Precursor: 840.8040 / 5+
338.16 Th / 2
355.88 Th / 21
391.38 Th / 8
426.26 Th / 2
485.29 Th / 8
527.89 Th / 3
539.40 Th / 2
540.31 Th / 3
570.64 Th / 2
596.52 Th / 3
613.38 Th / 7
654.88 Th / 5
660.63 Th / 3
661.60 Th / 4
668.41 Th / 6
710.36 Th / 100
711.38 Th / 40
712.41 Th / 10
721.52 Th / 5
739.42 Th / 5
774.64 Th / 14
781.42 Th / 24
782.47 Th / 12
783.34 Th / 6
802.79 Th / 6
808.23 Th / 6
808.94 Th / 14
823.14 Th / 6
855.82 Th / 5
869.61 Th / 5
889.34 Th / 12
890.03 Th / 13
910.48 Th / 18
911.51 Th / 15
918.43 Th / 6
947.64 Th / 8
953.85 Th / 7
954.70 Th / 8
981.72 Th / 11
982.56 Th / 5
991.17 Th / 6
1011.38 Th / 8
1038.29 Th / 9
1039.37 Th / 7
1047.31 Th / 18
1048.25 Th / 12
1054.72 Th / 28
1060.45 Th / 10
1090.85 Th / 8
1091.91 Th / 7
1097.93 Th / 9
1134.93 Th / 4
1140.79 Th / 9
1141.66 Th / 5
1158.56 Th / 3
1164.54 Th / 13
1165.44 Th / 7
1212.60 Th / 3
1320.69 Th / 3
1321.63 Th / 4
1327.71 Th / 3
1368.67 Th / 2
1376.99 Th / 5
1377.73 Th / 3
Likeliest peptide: N(deam)PFNKPNIETGENHN(deam)GQSISNENDVKPISIEAPQFYR [0.15]; else NPFNKPNIETGEN(deam)HN(deam)GQSISNENDVKPISIEAPQFYR [0.10]; else NPFNKPNIETGENHN(deam)GQ(deam)SISNENDVKPISIEAPQFYR [0.10]; else NPFN(deam)KPNIETGENHN(deam)GQSISNENDVKPISIEAPQFYR [0.10]
Ions assigned, taking the likeliest candidate:
y_2 338.16
y_3 485.29
y_4 613.38
y_5 710.36
y_5^2+ 355.88
y_6 781.42
y_6^2+ 391.38
y_7 910.48
y_11 1320.69
y_13^2+ 774.64
y_15^2+ 889.34
b_19^2+ 1047.31
b_20^2+ 1090.85
b_22^2+ 1212.60
b_22^3+ 808.94
b_30^3+ 1097.93
b_31^3+ 1140.79
b_32^3+ 1164.54
y_5 isotope 711.38
y_6 isotope 782.47

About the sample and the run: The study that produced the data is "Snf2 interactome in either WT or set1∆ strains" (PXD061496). Source organism: Saccharomyces cerevisiae. Digested with trypsin. What were the spectra measured on? Orbitrap Fusion. Low-resolution MS/MS; allow 0.5 m/z on fragment masses.